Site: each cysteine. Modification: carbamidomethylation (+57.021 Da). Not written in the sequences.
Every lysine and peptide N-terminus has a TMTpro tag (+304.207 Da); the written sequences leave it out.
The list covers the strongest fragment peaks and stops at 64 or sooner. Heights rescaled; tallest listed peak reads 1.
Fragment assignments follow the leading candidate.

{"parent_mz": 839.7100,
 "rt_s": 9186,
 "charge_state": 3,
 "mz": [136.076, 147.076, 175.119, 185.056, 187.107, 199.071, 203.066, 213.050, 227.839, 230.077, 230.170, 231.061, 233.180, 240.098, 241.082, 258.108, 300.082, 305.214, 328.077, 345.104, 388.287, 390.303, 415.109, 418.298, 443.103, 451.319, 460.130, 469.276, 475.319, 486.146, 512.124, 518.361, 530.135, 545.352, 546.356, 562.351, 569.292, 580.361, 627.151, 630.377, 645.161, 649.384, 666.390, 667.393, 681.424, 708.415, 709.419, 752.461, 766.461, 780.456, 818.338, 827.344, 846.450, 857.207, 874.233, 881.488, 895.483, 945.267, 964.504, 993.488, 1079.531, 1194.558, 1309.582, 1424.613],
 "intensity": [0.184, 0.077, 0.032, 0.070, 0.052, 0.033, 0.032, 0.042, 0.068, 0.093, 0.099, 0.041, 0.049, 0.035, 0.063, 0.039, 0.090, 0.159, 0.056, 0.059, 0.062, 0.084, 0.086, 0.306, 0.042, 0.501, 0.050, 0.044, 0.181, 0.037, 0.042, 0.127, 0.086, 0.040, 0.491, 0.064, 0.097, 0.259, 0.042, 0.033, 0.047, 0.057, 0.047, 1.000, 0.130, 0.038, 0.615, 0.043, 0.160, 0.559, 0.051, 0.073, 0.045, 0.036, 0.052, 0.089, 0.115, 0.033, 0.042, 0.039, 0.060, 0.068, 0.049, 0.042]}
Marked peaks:
* 667.39 = y3
* 709.42 = b4
* 780.46 = b5
* 451.32 = y1
* 546.36 = b3
* 418.30 = b1
* 580.36 = y2
* 136.08 = imm. Y
* 475.32 = b2
* 766.46 = y4
* 305.21 = whole tag
* 681.42 = a4
* 518.36 = a3
* 895.48 = b6
* 230.08 = internal DN
* 881.49 = y5
* 390.30 = a1
* 1194.56 = b9-H3PO4
* 562.35 = y2-H2O
* 1079.53 = b8-H3PO4
* 345.10 = internal DDN
* 649.38 = y3-H2O
* 187.11 = internal VS
* 460.13 = internal DDDN
* 1309.58 = b10-H3PO4
* 752.46 = a5
* 964.50 = b7-H3PO4
* 1424.61 = b11-H3PO4
* 231.06 = internal DD
* 203.07 = internal DD-CO
Likeliest peptide: LGAYADS[+79.9663]DDDDNDVSEK
Chance of being right: 99%
Theoretical neutral mass: 2516.1089 Da
Error: -0.3 ppm
Protein's organism: Homo sapiens
Precursor neutral mass: 2516.108 Da
Termini: one end was not made by the enzyme

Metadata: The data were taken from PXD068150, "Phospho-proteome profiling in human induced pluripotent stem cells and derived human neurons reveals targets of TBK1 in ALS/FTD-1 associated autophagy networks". Sample species: Homo sapiens. Digestion enzyme: trypsin. The experiment used HCD for fragmentation.